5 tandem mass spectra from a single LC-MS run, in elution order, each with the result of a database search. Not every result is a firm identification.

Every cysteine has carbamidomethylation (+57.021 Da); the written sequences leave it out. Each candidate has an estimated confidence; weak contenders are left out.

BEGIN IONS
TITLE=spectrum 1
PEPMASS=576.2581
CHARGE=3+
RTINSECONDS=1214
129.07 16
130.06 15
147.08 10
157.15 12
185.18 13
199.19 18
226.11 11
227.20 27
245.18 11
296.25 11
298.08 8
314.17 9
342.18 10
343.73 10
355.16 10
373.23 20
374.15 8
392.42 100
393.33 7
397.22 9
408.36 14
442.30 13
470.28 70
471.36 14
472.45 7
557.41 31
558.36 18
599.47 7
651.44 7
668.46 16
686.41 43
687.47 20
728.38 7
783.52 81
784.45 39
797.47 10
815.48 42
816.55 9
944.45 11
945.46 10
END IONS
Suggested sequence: SPKEEDEEPESPPEK - 0.99
Error: -3.3 ppm; Protein's organism: Homo sapiens; Residues whose order the peaks leave open: S1-P2, K3-E4, E5-E7, P9-E10, P13-E14
Assigned peaks:
- y1, 147.08
- y3, 373.23
- y4, 470.28
- y5, 557.41
- y7, 783.52
- y7^2, 392.42
- b2, 185.18
- b4, 442.30
- b7, 815.48
- b7^2, 408.36
- b8, 944.45
- b3-NH3, 296.25
- a2 or b3^2, 157.15
- b6^2 or y6^2, 343.73
- y6-H2O or b6-H2O, 668.46
- y6 or b6, 686.41
- y4 isotope, 471.36
- y7 isotope, 784.45
- b7 isotope, 816.55

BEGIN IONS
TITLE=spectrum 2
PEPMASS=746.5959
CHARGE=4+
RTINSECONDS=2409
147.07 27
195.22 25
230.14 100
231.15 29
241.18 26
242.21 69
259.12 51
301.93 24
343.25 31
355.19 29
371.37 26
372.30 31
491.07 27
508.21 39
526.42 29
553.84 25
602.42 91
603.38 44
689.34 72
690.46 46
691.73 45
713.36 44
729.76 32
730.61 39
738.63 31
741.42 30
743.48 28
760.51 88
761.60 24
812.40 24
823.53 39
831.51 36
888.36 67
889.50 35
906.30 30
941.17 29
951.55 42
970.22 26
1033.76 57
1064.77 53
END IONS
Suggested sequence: EELQAN(deam)GSAPAADKEEPAAAGSGAASPSAAEK - 0.85
Error: -4.9 ppm; Protein's organism: Homo sapiens; Residues whose order the peaks leave open: Q4-A19, A20-G23, P27-E31
Assigned peaks:
- y1, 147.07
- y6, 602.42
- y6^2, 301.93
- y7, 689.34
- y8, 760.51
- y9, 831.51
- b2, 259.12
- b3, 372.30
- b19^2, 941.17
- b2-H2O, 241.18
- b3-NH3, 355.19
- b7 or y8-NH3, 743.48
- b8-H2O or b16-H2O^2, 812.40
- y6 isotope, 603.38
- y8 isotope, 761.60

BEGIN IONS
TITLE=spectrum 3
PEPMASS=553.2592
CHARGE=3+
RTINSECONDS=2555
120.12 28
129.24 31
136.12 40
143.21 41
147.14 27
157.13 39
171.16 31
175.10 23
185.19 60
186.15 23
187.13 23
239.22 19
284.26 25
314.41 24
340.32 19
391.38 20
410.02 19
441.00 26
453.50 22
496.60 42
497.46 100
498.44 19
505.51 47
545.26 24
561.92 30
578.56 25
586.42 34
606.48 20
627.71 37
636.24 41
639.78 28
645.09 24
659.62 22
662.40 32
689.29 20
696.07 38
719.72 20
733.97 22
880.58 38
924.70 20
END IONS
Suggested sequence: AAEKQVPGGGGGGGSGGGGGSG - 0.50
Assigned peaks:
- b2, 143.21
- b6^2, 314.41
- b12^2, 505.51
- b19^2, 719.72
- b8^2 or y6, 391.38

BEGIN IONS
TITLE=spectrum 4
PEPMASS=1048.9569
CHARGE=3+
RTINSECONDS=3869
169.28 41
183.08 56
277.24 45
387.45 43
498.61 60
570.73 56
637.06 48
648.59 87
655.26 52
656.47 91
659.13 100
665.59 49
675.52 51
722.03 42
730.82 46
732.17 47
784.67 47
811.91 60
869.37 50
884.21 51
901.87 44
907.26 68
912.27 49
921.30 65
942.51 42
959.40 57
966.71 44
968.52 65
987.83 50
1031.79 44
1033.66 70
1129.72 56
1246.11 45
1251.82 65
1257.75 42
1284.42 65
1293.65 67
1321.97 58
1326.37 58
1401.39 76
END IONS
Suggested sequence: no peptide assigned

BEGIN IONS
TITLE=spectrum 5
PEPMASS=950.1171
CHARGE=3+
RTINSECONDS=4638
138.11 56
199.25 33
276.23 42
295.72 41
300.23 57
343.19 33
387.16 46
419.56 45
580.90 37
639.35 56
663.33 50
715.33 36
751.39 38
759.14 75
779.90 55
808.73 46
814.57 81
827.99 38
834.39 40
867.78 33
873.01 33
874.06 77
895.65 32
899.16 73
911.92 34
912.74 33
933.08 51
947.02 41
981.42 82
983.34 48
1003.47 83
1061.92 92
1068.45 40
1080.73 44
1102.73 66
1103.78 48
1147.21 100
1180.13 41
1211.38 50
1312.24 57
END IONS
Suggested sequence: EEPAAAGSGAASPSAAEKGEPAAAAAPEAGASP - 0.25
Assigned peaks:
- y12, 983.34
- y13, 1080.73
- y25^2, 1068.45
- y29^2, 1211.38
- b16^2, 663.33

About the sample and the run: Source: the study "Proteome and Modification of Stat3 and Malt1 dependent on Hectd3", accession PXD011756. The material is from Homo sapiens. The sample: strain: HEK293T; material: cells; treatment: Xpress-Hectd3 co-transfection; bait: Flag-Stat3 with HA-ubiquitin; extract: anti-Flag immunoprecipitation. For digestion, trypsin was used. Acquisition details: instrument LTQ FT, fragmentation HCD. The fragment scans are low resolution (about ±0.5 m/z).